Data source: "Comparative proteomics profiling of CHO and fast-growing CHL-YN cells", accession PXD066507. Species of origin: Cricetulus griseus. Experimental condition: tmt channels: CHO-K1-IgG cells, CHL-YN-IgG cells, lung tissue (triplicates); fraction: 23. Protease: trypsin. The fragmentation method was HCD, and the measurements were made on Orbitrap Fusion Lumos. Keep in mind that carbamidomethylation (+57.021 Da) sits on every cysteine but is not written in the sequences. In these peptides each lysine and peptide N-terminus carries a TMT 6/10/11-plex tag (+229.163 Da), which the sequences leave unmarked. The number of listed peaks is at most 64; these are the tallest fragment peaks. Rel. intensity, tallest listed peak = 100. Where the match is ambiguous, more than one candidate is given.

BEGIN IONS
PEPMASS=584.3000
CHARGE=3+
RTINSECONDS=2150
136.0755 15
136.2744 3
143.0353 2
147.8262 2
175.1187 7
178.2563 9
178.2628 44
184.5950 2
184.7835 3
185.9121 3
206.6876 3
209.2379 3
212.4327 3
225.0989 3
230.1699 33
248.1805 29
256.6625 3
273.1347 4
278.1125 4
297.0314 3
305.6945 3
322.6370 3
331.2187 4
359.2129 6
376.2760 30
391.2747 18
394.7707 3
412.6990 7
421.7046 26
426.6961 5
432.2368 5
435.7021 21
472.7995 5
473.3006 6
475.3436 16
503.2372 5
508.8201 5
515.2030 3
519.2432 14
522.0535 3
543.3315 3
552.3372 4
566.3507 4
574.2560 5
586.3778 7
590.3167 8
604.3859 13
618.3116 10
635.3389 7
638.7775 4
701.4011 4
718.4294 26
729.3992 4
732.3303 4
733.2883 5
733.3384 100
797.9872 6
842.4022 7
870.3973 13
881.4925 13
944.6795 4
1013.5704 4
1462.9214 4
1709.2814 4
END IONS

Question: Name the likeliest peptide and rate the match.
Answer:
1) ECVDHYNEVK, secure, 99%

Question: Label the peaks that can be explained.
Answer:
immonium Y: 136.0755
cleaved tag: 230.1699
int(YN): 278.1125
a1: 331.2187
b1: 359.2129
y1: 376.2760
b5-H2O²⁺: 426.6961
b5²⁺: 435.7021
y2: 475.3436
b2: 519.2432
b7²⁺: 574.2560
y3-H2O: 586.3778
a3: 590.3167
y3: 604.3859
b3: 618.3116
b8²⁺: 638.7775
y4-NH3: 701.4011
y4: 718.4294
b4: 733.3384
a5: 842.4022
b5: 870.3973
y5: 881.4925

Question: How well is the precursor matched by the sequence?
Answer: A theoretical m/z of 584.2993 puts the error at +1.1 ppm.